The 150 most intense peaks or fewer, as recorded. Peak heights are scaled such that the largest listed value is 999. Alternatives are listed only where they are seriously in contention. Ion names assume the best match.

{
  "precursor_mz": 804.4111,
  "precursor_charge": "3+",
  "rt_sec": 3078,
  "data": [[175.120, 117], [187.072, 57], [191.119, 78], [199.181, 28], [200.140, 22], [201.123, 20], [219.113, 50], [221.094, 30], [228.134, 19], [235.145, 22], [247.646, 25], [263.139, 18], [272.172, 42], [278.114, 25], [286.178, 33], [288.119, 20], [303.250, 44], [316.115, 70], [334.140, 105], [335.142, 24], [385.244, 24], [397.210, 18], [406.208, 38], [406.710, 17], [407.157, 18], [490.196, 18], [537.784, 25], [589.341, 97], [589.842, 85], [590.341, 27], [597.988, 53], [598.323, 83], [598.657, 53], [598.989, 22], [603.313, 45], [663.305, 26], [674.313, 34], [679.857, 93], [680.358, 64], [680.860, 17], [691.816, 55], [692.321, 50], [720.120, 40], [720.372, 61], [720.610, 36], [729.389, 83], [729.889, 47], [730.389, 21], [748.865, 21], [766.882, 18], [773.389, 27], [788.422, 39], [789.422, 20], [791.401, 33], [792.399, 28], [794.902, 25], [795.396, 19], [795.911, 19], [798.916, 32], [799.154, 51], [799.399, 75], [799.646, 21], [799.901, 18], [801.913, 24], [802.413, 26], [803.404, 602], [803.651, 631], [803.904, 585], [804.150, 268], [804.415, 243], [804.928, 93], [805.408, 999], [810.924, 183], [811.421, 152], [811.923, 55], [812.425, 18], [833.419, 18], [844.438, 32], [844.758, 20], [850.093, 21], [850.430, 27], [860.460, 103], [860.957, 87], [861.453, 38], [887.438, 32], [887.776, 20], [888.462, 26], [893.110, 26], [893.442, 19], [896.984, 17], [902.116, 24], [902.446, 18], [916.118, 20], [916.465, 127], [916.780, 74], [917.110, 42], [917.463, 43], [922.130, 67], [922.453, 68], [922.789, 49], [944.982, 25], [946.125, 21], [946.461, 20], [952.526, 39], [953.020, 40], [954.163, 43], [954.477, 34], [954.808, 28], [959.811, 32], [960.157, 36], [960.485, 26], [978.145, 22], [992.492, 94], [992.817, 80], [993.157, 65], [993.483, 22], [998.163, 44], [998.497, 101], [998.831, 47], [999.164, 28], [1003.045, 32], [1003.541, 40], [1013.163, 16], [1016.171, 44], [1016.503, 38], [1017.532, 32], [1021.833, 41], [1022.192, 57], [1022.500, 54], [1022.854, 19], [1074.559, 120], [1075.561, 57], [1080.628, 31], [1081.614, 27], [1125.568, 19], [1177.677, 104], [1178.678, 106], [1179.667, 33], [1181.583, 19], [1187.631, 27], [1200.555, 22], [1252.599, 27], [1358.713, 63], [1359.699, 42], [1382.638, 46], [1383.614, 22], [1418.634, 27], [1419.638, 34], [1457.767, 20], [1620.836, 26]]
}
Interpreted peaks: 175.120 is y1 | 603.313 is y5 | 788.422 is y7 | 1017.532 is y10 | 1074.559 is y11 | 537.784 is y11++ | 1187.631 is y12 | 1358.713 is y14 | 679.857 is y14++ | 1457.767 is y15 | 729.389 is y15++ | 1620.836 is y16 | 810.924 is y16++ | 860.460 is y17++ | 952.526 is y18++ | 1003.045 is y19++ | 221.094 is b2 | 278.114 is b3 | 407.157 is b4 | 791.401 is b7 | 954.477 is b8 | 801.913 is y16-H2O++ | 802.413 is y16-NH3++ | 490.196 is b5-H2O | 674.313 is b6-H2O | 773.389 is b7-H2O | 804.415 is parent+++ | 288.119 is GET internal | 385.244 is TK(prop)V internal | 680.358 is y14++ M+1 | 680.860 is y14++ M+2 | 729.889 is y15++ M+1 | 730.389 is y15++ M+2 | 789.422 is y7 M+1 | 792.399 is b7 M+1 | 811.421 is y16++ M+1 | 811.923 is y16++ M+2 | 812.425 is y16++ M+3 | 860.957 is y17++ M+1 | 861.453 is y17++ M+2 | 953.020 is y18++ M+1 | 1003.541 is y19++ M+1 | 1075.561 is y11 M+1
Proposed sequence: YGGETK(prop)VYVGNLGTGAGKGELER - high
Elemental formula: C105H167N29O36; Error: -0.6 ppm; Share of listed intensity explained: 24%; Bonds covered: 14 of 22; Source protein: Serine/arginine-rich splicing factor 7 (SRSF7, Q16629)

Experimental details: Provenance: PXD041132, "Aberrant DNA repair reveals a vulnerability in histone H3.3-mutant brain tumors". The sample comes from Homo sapiens. Experimental condition: strain: U2OS; material: cells (histone gel bands from total extract). The digesting enzyme was trypsin. The instrument was Q Exactive HF, and the fragmentation method was HCD.